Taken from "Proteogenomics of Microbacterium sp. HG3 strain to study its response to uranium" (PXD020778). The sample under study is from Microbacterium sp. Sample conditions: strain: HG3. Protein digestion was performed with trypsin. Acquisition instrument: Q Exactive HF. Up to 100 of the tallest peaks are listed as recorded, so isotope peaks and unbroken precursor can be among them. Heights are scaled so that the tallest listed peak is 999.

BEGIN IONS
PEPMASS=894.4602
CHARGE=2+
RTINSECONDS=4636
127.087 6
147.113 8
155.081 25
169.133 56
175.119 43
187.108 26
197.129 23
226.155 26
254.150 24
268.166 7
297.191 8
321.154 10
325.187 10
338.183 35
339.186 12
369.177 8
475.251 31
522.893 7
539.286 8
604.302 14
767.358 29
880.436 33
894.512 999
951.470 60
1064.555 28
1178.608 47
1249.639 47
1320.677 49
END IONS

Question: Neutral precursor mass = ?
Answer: Using (m/z − 1.00728) × 2, the mass is 1786.906 Da.

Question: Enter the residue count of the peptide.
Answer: 17 residues in total.

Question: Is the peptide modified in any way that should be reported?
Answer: No, nothing to report.

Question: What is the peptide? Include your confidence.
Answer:
#1 DVGPVAANLALYEAQEK (confidence 99%)

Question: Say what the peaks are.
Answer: 127.09 GP-CO internal | 147.11 y_1 | 155.08 GP internal | 169.13 PV-CO internal | 187.11 a_2 | 197.13 PV internal | 254.15 VGP internal | 268.17 PVA internal | 325.19 GPVA internal | 369.18 b_4 | 475.25 y_4 | 539.29 b_6 | 604.30 y_5 | 767.36 y_6 | 880.44 y_7 | 951.47 y_8 | 1064.56 y_9 | 1178.61 y_10 | 1249.64 y_11 | 1320.68 y_12